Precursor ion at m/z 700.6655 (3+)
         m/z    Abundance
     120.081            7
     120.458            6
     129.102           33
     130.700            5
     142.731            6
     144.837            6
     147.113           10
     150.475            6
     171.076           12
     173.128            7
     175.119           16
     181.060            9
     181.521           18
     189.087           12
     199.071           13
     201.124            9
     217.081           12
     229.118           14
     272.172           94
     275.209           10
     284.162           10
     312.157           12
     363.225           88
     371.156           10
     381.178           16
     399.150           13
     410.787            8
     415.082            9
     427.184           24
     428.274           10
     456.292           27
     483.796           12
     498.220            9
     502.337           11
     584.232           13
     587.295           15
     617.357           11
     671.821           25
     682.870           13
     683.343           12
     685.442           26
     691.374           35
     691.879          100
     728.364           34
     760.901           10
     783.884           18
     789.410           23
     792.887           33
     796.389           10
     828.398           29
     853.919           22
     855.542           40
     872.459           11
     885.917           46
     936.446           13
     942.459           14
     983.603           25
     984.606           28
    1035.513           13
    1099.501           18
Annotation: y1 +K (147.113); y2 +K (275.209); y4 +NI (502.337); y5 +D (617.357); y7 +GD (789.410); y8 +M(+15.99) (936.446); y9 +Y (1099.501); y11++ +DK (671.821); y12++ +L (728.364); y13++ +E (792.887); y14++ +A (828.398); y15++ +D (885.917); y16++ +L (942.459); b2 +ES (217.081); y1-H2O (129.102); y9-CH4SO (1035.513); y13-H2O++ (783.884); y15-CH4SO++ (853.919); b2-H2O (199.071); b3-H2O (312.157); b4-H2O (427.184); b5-H2O (498.220); a2 (189.087)
Best hit: ESLDAELDKYM(+15.99)GDDNIKK
Estimated confidence: secure, 99%
Next best: nothing close
PTMs: oxidation on M11; Elemental formula: C88H142N22O35S; Monoisotopic mass: 2098.9729 Da; Error: +0.9 ppm; Explained intensity: 37%; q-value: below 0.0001; Source protein: Chromatin target of PRMT1 protein C-terminal domain-containing protein (TGME49_297430, A0A125YLE7); Position in protein: 160-177; Species: Toxoplasma gondii; Measured neutral mass: 2098.975 Da; Residues the ladder does not order: E1-S2, D8-K9, G12-D13, N15-I16

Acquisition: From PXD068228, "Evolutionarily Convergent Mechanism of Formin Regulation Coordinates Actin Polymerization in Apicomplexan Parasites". organism=Toxoplasma gondii ME49. Conditions of this sample: strain: ME49; extract: in-gel tryptic digest. The sample was digested using trypsin. The measurements were made on Orbitrap Eclipse.